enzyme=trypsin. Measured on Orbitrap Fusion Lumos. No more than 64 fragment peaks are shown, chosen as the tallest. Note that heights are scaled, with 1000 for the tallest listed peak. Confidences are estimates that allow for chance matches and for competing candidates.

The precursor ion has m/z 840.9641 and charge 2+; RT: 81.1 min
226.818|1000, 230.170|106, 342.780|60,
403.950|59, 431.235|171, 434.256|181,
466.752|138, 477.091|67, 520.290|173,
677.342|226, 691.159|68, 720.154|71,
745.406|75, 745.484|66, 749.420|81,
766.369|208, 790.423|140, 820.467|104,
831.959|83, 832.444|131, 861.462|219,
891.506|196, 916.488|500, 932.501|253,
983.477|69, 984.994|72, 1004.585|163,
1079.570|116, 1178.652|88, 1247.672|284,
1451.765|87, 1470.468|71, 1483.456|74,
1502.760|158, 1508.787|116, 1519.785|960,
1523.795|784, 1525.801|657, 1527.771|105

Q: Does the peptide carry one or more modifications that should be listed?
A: Yes. To report: a TMTpro tag on the N-terminus.

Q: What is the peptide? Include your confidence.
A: (tmtpro)-ENELAAFVTQVR (confidence 0.99)

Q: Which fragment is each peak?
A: 434.26 -> b1, 677.34 -> b3, 749.42 -> y6, 790.42 -> b4, 820.47 -> y7, 831.96 -> parent-H2O 2+, 832.44 -> parent-NH3 2+, 861.46 -> b5, 891.51 -> y8, 932.50 -> b6, 1004.59 -> y9, 1079.57 -> b7, 1247.67 -> y11

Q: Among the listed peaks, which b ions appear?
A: b1, b3, b4, b5, b6 and b7.

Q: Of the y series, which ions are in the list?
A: y6, y7, y8, y9 and y11.

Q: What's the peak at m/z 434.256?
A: The peak at m/z 434.256 is b1: the first residue (E), charge 1+.